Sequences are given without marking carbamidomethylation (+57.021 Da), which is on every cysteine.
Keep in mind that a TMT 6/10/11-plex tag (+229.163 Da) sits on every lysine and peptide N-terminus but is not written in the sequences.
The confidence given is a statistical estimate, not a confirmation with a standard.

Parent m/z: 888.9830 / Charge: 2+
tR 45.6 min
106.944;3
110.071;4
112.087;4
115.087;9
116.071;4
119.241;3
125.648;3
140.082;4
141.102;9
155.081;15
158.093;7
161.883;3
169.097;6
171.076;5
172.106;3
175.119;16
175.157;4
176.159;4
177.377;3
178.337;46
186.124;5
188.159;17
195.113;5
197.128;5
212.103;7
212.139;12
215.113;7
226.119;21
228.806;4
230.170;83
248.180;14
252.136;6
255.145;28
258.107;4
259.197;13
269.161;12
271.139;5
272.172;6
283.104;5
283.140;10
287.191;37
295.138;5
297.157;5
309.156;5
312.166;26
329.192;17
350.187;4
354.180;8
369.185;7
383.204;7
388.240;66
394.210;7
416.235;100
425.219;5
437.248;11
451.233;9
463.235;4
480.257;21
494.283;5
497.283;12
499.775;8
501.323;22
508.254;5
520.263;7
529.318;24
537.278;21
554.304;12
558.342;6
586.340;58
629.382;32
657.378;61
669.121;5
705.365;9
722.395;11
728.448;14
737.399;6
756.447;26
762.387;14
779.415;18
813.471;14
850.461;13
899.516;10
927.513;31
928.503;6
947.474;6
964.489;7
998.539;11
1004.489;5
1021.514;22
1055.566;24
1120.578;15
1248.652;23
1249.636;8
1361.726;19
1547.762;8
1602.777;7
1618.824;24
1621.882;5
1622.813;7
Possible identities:
1) GEIGAVGNAGPAGPAGPR - near certain, 99%
Elemental formula: C73[13C]4H126N23[15N]O24
Error: +1.9 ppm
Intensity explained: 75%
Bond coverage: 15 of 17
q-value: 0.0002
Source protein: Collagen alpha-2(I) chain (COL1A2, P08123)
Taxon: Homo sapiens
Neutral mass: 1775.951 Da
Annotation:
112.09	R-NH3 immonium
141.10	internal-PA-CO
155.08	internal-GP
158.09	y(1)-NH3
169.10	internal-PA
175.12	y(1)
226.12	internal-AGP
230.17	intact tag
255.15	y(2)-NH3
259.20	a(1)
271.14	internal-VGN
272.17	y(2)
283.14	internal-GPAG
287.19	b(1)
297.16	internal-AGPA
312.17	y(3)-NH3
329.19	y(3)
383.20	y(4)-NH3
388.24	a(2)
394.21	internal-PAGPA
416.24	b(2)
451.23	internal-PAGPAG
480.26	y(5)-NH3
497.28	y(5)
501.32	a(3)
529.32	b(3)
537.28	y(6)-NH3
554.30	y(6)
558.34	a(4)
586.34	b(4)
629.38	a(5)
657.38	b(5)
705.37	y(8)-NH3
722.40	y(8)
728.45	a(6)
756.45	b(6)
762.39	y(9)-NH3
779.42	y(9)
813.47	b(7)
850.46	y(10)
899.52	a(8)
927.51	b(8)
947.47	y(11)-NH3
964.49	y(11)
998.54	b(9)
1004.49	y(12)-NH3
1021.51	y(12)
1055.57	b(10)
1120.58	y(13)
1248.65	y(15)
1361.73	y(16)

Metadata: This sample is of Homo sapiens origin. The peptides come from proteins digested with trypsin. Fragment spectra were generated by HCD and measured on TripleTOF 5600.